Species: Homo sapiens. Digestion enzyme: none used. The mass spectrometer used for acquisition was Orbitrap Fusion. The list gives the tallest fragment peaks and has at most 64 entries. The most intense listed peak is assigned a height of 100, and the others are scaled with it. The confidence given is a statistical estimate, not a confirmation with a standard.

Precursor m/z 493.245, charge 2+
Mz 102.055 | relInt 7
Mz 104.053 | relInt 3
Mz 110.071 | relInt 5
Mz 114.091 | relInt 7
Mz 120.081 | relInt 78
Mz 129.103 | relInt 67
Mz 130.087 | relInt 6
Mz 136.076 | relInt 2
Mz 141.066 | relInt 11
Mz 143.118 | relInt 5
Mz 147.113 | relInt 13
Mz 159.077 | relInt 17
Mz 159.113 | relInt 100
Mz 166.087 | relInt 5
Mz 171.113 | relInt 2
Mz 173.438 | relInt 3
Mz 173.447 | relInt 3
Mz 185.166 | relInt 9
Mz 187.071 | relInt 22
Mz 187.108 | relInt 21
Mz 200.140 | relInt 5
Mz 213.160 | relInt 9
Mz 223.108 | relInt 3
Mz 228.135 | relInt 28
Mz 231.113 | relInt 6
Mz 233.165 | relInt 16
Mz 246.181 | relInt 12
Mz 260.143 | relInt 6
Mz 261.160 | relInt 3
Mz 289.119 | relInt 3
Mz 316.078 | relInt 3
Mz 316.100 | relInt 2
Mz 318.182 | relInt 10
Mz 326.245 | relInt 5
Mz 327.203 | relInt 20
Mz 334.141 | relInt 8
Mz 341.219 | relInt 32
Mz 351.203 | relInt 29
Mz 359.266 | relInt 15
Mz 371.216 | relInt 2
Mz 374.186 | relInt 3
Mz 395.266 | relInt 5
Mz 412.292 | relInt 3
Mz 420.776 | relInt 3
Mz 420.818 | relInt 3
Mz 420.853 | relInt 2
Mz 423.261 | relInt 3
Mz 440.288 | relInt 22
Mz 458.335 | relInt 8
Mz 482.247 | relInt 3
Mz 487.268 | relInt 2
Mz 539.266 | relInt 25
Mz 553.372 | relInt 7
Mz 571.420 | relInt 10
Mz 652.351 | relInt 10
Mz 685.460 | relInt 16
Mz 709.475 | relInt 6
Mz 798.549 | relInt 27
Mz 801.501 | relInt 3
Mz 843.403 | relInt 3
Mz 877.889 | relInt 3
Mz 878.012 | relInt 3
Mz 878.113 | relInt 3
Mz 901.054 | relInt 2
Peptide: GEFLGMKGF
Match confidence: 0.99
Modifications: none | Formula: C46H68N10O12S | Theoretical neutral mass: 984.4739 Da | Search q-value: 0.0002 | From protein: Protein YIPF3 (YIPF3, Q9GZM5) | Location: 77-85 | Neutral mass: 984.475 Da | Order not shown by the fragments: G1-E2
Matched peaks:
- immonium F, 120.081
- y3, 351.203
- y5, 539.266
- b2, 187.071
- a2, 159.077
- y6, 652.351
- int(FLG), 318.182
- b3, 334.141
- immonium E, 102.055
- y1, 166.087
- int(GMKG), 374.186
- immonium M, 104.053
- y4, 482.247
- y2, 223.108
Further peaks fit a co-eluting peptide: SVLNLVIVK [z=2] - y1 147.113, b2 187.108, y2 246.181, y3 359.266, y4 458.335, y5 571.420, y6 685.460, y7 798.549